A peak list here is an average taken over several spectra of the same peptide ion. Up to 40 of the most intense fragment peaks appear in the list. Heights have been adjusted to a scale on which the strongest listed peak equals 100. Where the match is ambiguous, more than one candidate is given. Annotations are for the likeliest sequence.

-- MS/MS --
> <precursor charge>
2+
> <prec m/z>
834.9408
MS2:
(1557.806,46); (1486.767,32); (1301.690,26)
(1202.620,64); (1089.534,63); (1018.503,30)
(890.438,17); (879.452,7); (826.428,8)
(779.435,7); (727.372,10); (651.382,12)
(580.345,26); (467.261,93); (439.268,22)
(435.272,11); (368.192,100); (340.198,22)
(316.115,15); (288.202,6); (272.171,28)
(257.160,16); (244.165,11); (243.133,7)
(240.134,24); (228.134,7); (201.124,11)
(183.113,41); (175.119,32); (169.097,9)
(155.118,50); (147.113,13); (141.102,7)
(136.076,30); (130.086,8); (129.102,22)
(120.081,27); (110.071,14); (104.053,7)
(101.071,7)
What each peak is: 175.119 y1, 288.202 y2, 435.272 y3, 727.372 y5, 890.438 y6, 1018.503 y7, 1089.534 y8, 1202.620 y9, 1301.690 y10, 1486.767 y12, 1557.806 y13, 183.113 b2, 240.134 b3, 368.192 b4, 467.261 b5, 580.345 b6, 651.382 b7, 779.435 b8, 155.118 a2, 340.198 a4, 439.268 a5, 826.428 p-NH3²⁺, 228.134 int. QV, 101.071 immonium Q, 120.081 immonium F, 136.076 immonium Y
Peptide call: (me)-PAGQVIAQYYEFLR, probability 99%
Mods: methylation on the N-terminus | Formula: C79H117N19O21 | Theoretical neutral mass: 1667.8671 Da | Order not fixed by the main ion series: Y10-E11

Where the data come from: The biological source of the sample is Escherichia coli. Tandem mass spectra were obtained by HCD.